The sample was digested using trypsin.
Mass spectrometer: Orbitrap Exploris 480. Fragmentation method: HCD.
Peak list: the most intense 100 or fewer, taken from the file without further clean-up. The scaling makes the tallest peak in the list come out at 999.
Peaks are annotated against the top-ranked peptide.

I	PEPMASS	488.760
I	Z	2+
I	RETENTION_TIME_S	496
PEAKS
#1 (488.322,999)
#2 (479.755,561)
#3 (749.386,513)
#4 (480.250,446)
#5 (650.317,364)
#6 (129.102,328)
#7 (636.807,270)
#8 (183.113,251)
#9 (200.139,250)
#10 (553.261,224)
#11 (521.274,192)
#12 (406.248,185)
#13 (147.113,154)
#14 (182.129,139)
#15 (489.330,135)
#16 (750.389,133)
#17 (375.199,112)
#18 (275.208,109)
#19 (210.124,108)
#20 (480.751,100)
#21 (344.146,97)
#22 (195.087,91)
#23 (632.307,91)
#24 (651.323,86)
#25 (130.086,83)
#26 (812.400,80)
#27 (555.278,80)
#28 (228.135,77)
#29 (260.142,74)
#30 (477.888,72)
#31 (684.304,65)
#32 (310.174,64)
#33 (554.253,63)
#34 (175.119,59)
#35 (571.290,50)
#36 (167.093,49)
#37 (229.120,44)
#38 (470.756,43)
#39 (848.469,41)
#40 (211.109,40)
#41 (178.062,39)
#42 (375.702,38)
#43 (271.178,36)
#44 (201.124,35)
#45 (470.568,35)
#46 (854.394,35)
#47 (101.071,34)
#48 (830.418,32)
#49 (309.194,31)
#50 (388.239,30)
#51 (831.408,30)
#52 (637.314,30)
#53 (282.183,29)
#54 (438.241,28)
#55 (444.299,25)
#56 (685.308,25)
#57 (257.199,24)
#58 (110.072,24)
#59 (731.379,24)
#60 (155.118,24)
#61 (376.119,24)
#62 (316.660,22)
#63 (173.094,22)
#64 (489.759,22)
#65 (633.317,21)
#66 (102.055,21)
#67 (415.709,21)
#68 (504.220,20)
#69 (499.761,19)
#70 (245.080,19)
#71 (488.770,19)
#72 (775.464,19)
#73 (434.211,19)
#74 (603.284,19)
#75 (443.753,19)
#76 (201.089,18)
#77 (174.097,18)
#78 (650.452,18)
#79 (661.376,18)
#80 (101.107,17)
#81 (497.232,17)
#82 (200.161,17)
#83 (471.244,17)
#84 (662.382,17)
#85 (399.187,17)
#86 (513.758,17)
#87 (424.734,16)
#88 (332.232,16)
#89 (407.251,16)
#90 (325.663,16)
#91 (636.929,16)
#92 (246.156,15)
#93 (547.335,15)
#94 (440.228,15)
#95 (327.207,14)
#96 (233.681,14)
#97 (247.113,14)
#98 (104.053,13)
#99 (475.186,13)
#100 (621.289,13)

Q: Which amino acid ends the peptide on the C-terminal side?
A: Lysine (K)

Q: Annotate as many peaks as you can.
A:
y1 +K 147.113
y2 +K 275.208
y3 +M 406.248
y4 +D 521.274
y5 +E 650.317
y5++ 325.663
y6 +V 749.386
y6++ 375.199
y7 +V 848.469
y7++ 424.734
b2 +QV 228.135
b3 +V 327.207
b7 830.418
b7++ 415.709
y1-H2O 129.102
y1-NH3 130.086
y2-H2O 257.199
y3-H2O 388.239
y5-H2O 632.307
y5-H2O++ 316.660
y6-H2O 731.379
b2-H2O 210.124
b2-NH3 211.109
b3-H2O 309.194
b3-NH3 310.174
b4-H2O 438.241
b5-H2O 553.261
b5-NH3 554.253
b6-H2O 684.304
b7-H2O 812.400
a1 101.071
a2 200.139
p-H2O++ 479.755
p-NH3++ 480.250
int. VE-CO 201.124
int. VE 229.120
int. ED 245.080
int. MK 260.142
int. VED 344.146
int. EDM 376.119
int. VEDM 475.186
K immonium 101.107
E immonium 102.055
M immonium 104.053
y6++ isotope 375.702
y3 isotope 407.251
p-NH3++ isotope 480.751
y5 isotope 651.323
b6-H2O isotope 685.308
y6 isotope 750.389

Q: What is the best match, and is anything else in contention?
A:
- QVVEDMKK (secure)